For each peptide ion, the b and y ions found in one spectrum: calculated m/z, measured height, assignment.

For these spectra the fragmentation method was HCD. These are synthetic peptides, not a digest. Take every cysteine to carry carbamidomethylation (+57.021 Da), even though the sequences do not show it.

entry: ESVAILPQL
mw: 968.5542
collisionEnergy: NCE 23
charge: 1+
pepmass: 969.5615
mz_values: [357.213, 613.356, 470.297, 500.271, 387.187, 583.381, 838.467, 654.419, 710.408, 260.160, 753.487, 316.150]
intensity_values: [100, 38, 28, 24, 4, 3, 3, 2, 1, 1, 1, 1]
assignment: ["y3+", "b6+", "y4+", "b5+", "b4+", "y5+", "b8+", "y6+", "b7+", "y2+", "y7+", "b3+"]

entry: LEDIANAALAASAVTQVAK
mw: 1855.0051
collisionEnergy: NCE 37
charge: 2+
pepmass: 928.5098
mz_values: [358.161, 546.325, 243.134, 945.536, 874.499, 1058.620, 803.462, 1129.658, 317.218, 218.150, 445.277, 645.393, 716.430, 1314.738, 542.282, 471.245, 1200.695, 147.113, 727.362, 1385.775, 798.399, 656.325]
intensity_values: [100, 36, 31, 25, 22, 19, 17, 16, 15, 13, 12, 12, 10, 7, 7, 7, 7, 6, 6, 5, 4, 2]
assignment: ["b3+", "y5+", "b2+", "y10+", "y9+", "y11+", "y8+", "y12+", "y3+", "y2+", "y4+", "y6+", "y7+", "y14+", "b5+", "b4+", "y13+", "y1+", "b7+", "y15+", "b8+", "b6+"]

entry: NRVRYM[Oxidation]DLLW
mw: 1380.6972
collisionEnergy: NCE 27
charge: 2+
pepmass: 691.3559
mz_values: [476.227, 589.311, 205.097, 532.769, 318.181, 418.713, 526.321, 271.151, 1111.560, 1012.492]
intensity_values: [100, 40, 22, 17, 12, 6, 5, 5, 4, 3]
assignment: ["b7++", "b9++", "y1+", "b8++", "y2+", "b6++", "b4+", "b2+", "y8+", "y7+"]

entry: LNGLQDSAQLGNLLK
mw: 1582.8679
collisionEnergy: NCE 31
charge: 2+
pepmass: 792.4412
mz_values: [285.156, 1058.584, 1186.643, 544.345, 943.557, 228.134, 657.429, 856.525, 1356.748, 785.488, 260.197, 147.113, 398.240, 487.324, 373.281, 799.394, 1299.727, 927.453, 526.298, 593.825, 641.325, 1097.559, 1211.601, 1470.791, 735.899, 728.357, 650.367, 1324.686, 678.878]
intensity_values: [100, 64, 48, 42, 37, 32, 30, 25, 19, 17, 15, 13, 13, 9, 9, 7, 7, 6, 5, 4, 2, 2, 1, 1, 1, 1, 1, 1, 1]
assignment: ["b3+", "y10+", "y11+", "y5+", "y9+", "b2+", "y6+", "y8+", "y13+", "y7+", "y2+", "y1+", "b4+", "y4+", "y3+", "b8+", "y12+", "b9+", "b5+", "y11++", "b6+", "b11+", "b12+", "y14+", "y14++", "b7+", "y12++", "b13+", "y13++"]

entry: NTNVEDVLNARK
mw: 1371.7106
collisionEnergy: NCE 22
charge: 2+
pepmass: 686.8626
mz_values: [944.516, 579.317, 700.446, 429.209, 216.098, 673.279, 629.841, 815.473, 1043.584, 1157.627, 488.294, 601.378, 330.141, 558.252, 613.810, 374.251, 1226.612, 147.113, 772.347, 885.431, 522.296]
intensity_values: [100, 77, 65, 60, 52, 43, 42, 36, 34, 28, 26, 26, 19, 16, 13, 11, 11, 6, 6, 4, 4]
assignment: ["y8+", "y10++", "y6+", "b4+", "b2+", "b6+", "y11++", "y7+", "y9+", "y10+", "y4+", "y5+", "b3+", "b5+", "b11++", "y3+", "b11+", "y1+", "b7+", "b8+", "y9++"]

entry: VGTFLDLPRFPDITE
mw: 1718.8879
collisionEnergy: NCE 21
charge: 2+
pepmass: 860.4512
mz_values: [974.494, 1202.605, 746.408, 786.925, 736.401, 249.108, 1087.578, 1315.689, 574.272, 633.324, 1471.794, 1146.631, 518.297, 679.859, 500.285, 999.562, 721.340, 405.213, 731.882, 1358.710, 782.406, 258.145, 877.441, 1462.758, 362.192, 148.060, 810.917, 843.461, 658.348, 622.345, 1572.842, 157.097]
intensity_values: [100, 42, 38, 33, 32, 25, 23, 19, 18, 18, 17, 16, 16, 12, 8, 8, 8, 6, 6, 5, 5, 5, 4, 3, 3, 3, 2, 2, 2, 1, 1, 1]
assignment: ["y8+", "y10+", "b7+", "b14++", "b13++", "y2+", "y9+", "y11+", "y5+", "b6+", "b13+", "b10+", "b5+", "b12++", "b9++", "b9+", "y6+", "b4+", "y12++", "b12+", "y13++", "b3+", "y7+", "y12+", "y3+", "y1+", "y14++", "b8+", "y11++", "b11++", "b14+", "b2+"]

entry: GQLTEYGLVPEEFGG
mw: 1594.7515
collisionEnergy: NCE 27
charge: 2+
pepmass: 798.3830
mz_values: [635.267, 961.499, 734.336, 862.430, 280.129, 186.087, 400.219, 133.061, 692.325, 409.172, 299.171, 904.441, 749.346, 538.214, 1067.504]
intensity_values: [100, 20, 17, 12, 8, 6, 5, 4, 3, 3, 3, 2, 2, 2, 2]
assignment: ["y6+", "b9+", "y7+", "b8+", "y3+", "b2+", "b4+", "y2+", "b6+", "y4+", "b3+", "y9+", "b7+", "y5+", "y10+"]

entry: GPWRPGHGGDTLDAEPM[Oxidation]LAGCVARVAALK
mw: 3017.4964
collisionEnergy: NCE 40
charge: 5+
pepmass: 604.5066
mz_values: [673.815, 147.113, 155.081, 509.236, 559.760, 497.262, 614.863, 558.321, 709.334, 491.607, 736.907, 260.197, 1044.598, 788.395, 522.803, 616.302, 1115.635, 1228.719, 651.336, 423.212, 688.381, 773.855, 331.234, 394.701, 451.723, 827.546, 494.292, 987.577, 845.417, 410.245, 1017.465, 402.271, 329.224]
intensity_values: [100, 93, 69, 64, 60, 57, 44, 43, 35, 33, 30, 29, 28, 26, 23, 21, 19, 16, 16, 13, 12, 11, 10, 9, 9, 9, 9, 8, 8, 7, 7, 6, 4]
assignment: ["b13++", "y1+", "b2+", "b10++", "b11++", "b4+", "y12++", "y11++", "b14++", "y14+++", "y14++", "y2+", "y10+", "b7+", "y10++", "b12++", "y11+", "y12+", "b6+", "b8++", "y13++", "b15++", "y3+", "b7++", "b9++", "y8+", "y9++", "y9+", "b8+", "y12+++", "b10+", "y4+", "y6++"]

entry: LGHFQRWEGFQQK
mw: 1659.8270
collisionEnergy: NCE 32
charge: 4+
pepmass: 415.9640
mz_values: [147.113, 556.275, 677.339, 308.172, 516.588, 607.320, 497.581, 527.765, 171.113, 275.171, 370.204, 304.164, 603.804, 550.298, 247.138, 629.809, 403.230, 455.240, 1111.543, 539.775]
intensity_values: [100, 75, 70, 34, 32, 26, 25, 24, 21, 20, 19, 17, 14, 13, 12, 11, 9, 7, 7, 6]
assignment: ["y1+", "b9++", "y10++", "b3+", "y12+++", "y5+", "y11+++", "b8++", "b2+", "y2+", "b6++", "y5++", "y9++", "y4+", "b6+++", "b10++", "y3+", "b4+", "b9+", "y8++"]

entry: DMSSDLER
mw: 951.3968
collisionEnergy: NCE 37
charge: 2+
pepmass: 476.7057
mz_values: [706.337, 417.246, 175.119, 619.305, 532.273, 247.075, 304.162, 334.107, 837.377]
intensity_values: [100, 46, 42, 28, 17, 11, 7, 1, 1]
assignment: ["y6+", "y3+", "y1+", "y5+", "y4+", "b2+", "y2+", "b3+", "y7+"]

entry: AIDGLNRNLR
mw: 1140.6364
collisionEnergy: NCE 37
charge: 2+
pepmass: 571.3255
mz_values: [421.751, 175.119, 185.128, 479.265, 288.203, 402.246, 357.177, 854.448, 967.532, 535.807, 300.155, 740.405, 336.699, 470.261, 393.241]
intensity_values: [100, 27, 11, 5, 5, 5, 5, 5, 4, 3, 3, 2, 2, 2, 2]
assignment: ["y7++", "y1+", "b2+", "y8++", "y2+", "y3+", "b4+", "b8+", "b9+", "y9++", "b3+", "b7+", "y5++", "b5+", "y6++"]